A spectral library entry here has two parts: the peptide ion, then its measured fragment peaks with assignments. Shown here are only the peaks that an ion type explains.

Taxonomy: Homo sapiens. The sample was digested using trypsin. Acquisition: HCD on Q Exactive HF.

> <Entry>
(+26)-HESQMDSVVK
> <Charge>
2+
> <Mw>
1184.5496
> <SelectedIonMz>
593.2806
# m/e	Intensity	label
129.10	999	y1-H2O
130.09	547	y1-NH3
136.09	423	a1
147.11	661	y1
164.08	314	b1
246.18	214	y2
265.13	140	a2
293.12	376	b2
508.21	260	b4
639.25	80	b5
754.28	338	b6
823.30	394	b7-H2O
841.31	326	b7
922.37	194	b8-H2O
$$$$
Reliability: good, 85%

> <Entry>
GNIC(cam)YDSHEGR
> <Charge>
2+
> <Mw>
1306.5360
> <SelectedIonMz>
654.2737
# m/e	Intensity	label
133.04	191	C(cam) immonium
136.08	374	Y immonium
172.07	566	b2
175.12	999	y1
232.14	274	y2
257.16	145	a3
285.16	114	b3
585.27	376	y5
700.30	280	y6
863.36	512	y7
1023.39	574	y8
1136.48	125	y9
$$$$
Reliability: firm, 99%

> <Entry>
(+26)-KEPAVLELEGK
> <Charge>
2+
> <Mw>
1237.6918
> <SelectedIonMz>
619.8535
# m/e	Intensity	label
127.12	336	a1
129.10	316	y1-H2O
130.09	116	y1-NH3
141.10	101	internal PA-CO
147.11	156	y1
155.12	999	b1
169.10	302	internal PA
186.12	99	y2-H2O
187.11	44	y2-NH3
204.13	410	y2
213.16	51	internal VL
215.14	98	internal LE-CO
243.13	177	internal LE
256.17	80	a2
266.15	116	b2-H2O
267.13	98	b2-NH3
268.17	321	internal PAV
284.16	460	b2
315.17	144	y3-H2O
333.18	138	y3
342.20	39	internal VLE
381.25	70	internal PAVL
446.26	159	y4
452.25	37	b4
510.29	259	internal PAVLE
534.29	71	b5-NH3
551.32	113	b5
575.30	108	y5
623.38	78	internal PAVLEL
647.37	41	b6-NH3
664.40	61	b6
688.39	139	y6
776.42	105	b7-NH3
787.45	99	y7
793.44	96	b7
858.49	76	y8
955.54	350	y9
$$$$
Reliability: good, 90%